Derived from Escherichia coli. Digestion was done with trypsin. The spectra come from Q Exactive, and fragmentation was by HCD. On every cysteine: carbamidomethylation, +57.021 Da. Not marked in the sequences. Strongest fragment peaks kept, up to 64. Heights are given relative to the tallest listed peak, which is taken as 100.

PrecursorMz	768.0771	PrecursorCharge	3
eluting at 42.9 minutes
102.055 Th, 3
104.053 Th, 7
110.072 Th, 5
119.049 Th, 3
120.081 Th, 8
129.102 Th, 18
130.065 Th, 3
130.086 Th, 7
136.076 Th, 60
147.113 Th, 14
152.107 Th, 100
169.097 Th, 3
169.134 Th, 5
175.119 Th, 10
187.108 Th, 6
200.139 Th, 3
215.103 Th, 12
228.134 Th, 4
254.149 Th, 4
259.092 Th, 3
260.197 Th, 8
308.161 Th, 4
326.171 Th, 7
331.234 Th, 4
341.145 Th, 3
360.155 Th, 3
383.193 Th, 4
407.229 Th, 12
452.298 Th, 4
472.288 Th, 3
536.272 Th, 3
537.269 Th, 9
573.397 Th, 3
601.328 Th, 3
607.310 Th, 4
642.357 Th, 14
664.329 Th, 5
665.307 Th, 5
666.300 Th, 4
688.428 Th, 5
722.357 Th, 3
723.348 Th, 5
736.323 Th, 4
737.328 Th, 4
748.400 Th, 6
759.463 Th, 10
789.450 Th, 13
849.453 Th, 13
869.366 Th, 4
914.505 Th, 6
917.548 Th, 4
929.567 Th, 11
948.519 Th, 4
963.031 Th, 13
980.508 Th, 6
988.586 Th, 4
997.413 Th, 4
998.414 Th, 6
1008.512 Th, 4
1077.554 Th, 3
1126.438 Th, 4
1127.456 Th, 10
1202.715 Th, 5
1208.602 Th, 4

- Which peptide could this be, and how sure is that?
  VDYPGGEK[Crotonyl]WTLAKPDFVALK
Probability correct: 0.99

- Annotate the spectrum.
  147.113 -> y1, 260.197 -> y2, 331.234 -> y3, 789.450 -> y7, 917.548 -> y8, 988.586 -> y9, 1202.715 -> y11, 914.505 -> y16^2, 963.031 -> y17^2, 642.357 -> y17^3, 215.103 -> b2, 129.102 -> y1-H2O, 130.086 -> y1-NH3, 360.155 -> b3-H2O, 187.108 -> a2, 341.145 -> internal PGGE, 383.193 -> internal GEK[Crotonyl], 537.269 -> internal PGGEK[Crotonyl], 723.348 -> internal PGGEK[Crotonyl]W, 102.055 -> E immonium, 120.081 -> F immonium, 136.076 -> Y immonium